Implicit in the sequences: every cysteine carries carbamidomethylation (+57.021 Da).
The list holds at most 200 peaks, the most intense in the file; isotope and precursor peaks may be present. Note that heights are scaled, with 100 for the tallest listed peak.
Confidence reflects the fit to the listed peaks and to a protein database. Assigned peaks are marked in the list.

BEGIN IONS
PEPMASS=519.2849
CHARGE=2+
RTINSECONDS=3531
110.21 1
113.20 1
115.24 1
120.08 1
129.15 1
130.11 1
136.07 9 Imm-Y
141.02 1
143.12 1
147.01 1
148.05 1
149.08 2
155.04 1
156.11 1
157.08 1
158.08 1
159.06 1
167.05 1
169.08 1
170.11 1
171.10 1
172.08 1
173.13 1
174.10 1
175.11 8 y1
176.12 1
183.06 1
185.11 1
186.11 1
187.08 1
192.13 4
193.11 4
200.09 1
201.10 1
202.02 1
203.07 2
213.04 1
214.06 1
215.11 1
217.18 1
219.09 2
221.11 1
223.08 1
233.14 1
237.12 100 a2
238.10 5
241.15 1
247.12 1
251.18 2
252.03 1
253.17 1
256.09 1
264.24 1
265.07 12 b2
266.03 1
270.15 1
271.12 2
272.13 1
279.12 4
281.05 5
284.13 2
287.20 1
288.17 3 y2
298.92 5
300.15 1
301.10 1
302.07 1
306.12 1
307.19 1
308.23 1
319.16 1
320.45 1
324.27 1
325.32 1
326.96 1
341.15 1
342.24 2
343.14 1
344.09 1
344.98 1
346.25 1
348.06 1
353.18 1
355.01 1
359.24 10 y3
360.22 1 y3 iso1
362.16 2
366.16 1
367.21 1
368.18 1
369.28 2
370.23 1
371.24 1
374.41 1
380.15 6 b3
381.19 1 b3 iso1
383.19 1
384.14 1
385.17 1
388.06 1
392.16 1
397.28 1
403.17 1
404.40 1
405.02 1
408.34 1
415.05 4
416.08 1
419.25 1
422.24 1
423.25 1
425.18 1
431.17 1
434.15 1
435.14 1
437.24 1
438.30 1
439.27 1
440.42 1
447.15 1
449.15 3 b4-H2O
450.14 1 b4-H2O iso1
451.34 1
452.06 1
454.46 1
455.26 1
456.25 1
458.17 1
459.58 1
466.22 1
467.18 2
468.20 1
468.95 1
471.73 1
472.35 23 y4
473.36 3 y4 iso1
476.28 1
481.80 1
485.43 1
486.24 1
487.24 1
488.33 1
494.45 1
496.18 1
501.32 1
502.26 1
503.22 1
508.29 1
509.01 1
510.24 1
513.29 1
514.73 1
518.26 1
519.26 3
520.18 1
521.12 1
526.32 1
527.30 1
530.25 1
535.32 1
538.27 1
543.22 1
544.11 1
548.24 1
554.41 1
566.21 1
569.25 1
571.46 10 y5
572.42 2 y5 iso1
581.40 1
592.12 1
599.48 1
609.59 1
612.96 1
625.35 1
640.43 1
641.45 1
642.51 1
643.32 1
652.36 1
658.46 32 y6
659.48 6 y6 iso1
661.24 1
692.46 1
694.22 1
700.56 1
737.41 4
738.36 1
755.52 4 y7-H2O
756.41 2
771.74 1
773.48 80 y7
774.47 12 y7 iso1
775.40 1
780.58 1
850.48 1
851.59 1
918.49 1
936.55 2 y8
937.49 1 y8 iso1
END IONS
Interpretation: TYDSVLALR, 99%
Mods: none
Theoretical neutral mass: 1036.5553 Da
Mass error: -0.1 ppm
Intensity explained: 67%
Backbone bonds with an ion: 8 of 8
Order taken from the database: none

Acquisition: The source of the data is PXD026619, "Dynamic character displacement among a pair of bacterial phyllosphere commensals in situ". The study's record names Rhizobium sp. Leaf68 and Sphingomonas sp. Leaf257. Proteolysis: trypsin. Measured on Orbitrap Fusion (HCD). Fragment masses are of low resolution, good to about 0.5 m/z.